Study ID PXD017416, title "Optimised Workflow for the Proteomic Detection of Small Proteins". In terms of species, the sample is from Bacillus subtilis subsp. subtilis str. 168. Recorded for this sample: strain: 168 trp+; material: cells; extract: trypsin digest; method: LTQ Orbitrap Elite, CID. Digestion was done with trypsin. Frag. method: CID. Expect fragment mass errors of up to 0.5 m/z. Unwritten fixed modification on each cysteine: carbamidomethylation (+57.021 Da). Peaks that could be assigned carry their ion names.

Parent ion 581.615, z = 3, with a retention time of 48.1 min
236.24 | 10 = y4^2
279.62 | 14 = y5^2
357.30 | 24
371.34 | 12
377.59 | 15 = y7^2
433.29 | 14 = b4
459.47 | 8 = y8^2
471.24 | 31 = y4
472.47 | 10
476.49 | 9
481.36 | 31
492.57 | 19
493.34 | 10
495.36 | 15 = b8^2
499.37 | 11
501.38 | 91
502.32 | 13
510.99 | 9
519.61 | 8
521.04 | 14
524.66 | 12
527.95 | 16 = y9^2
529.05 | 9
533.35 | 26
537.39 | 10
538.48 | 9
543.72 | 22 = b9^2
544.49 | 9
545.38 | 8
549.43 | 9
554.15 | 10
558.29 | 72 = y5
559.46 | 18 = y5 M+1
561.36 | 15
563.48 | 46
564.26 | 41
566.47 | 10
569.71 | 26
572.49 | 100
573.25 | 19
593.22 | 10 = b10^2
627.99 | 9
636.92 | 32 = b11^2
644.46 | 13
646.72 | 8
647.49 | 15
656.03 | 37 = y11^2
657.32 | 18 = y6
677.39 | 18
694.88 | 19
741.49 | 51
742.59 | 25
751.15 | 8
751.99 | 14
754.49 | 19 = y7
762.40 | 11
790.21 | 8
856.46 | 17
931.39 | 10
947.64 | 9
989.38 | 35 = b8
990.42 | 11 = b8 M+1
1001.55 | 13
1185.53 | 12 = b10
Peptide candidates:
1. (pyro)-QASYQQHYPVSPAQR (99%)
Elemental formula: C77H111N23O24
Monoisotopic mass: 1741.8172 Da
Explained intensity: 32%
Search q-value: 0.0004
Protein match: Surfactin synthase subunit 2 (srfAB, Q04747)
Position in protein: 1051-1065
Neutral mass: 1741.823 Da